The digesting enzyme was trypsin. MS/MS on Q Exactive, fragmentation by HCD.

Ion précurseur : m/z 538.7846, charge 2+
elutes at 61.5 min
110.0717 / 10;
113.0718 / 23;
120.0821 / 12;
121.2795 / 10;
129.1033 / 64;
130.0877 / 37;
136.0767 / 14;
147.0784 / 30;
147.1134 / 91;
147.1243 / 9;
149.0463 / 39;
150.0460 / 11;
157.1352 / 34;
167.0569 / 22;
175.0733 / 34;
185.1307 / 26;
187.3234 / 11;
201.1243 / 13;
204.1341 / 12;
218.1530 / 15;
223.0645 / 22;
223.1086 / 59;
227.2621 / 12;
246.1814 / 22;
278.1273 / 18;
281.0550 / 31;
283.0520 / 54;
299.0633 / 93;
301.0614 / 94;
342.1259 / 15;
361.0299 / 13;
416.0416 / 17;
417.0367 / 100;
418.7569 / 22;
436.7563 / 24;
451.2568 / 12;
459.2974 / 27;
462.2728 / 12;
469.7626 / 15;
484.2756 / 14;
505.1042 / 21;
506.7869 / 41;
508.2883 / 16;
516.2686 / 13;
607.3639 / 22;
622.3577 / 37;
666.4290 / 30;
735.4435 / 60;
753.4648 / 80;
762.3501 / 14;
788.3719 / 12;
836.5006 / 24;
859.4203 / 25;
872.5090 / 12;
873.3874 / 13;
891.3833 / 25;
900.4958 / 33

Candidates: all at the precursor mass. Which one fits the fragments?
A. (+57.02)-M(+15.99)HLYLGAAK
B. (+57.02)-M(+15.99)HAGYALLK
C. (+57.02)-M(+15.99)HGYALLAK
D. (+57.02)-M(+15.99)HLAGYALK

Answer: A

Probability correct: 90%
Peak identities: 110.07 [immonium H]; 129.10 [y1-H2O]; 130.09 [y1-NH3]; 136.08 [immonium Y]; 147.11 [y1]; 201.12 [y2-NH3]; 218.15 [y2]; 278.13 [b2-CH4SO]; 342.13 [b2]; 436.76 [y8 2+]; 459.30 [y5]; 506.79 [precursor-CH4SO 2+]; 622.36 [y6]; 735.44 [y7]; 788.37 [b6]; 859.42 [b7]; 872.51 [y8]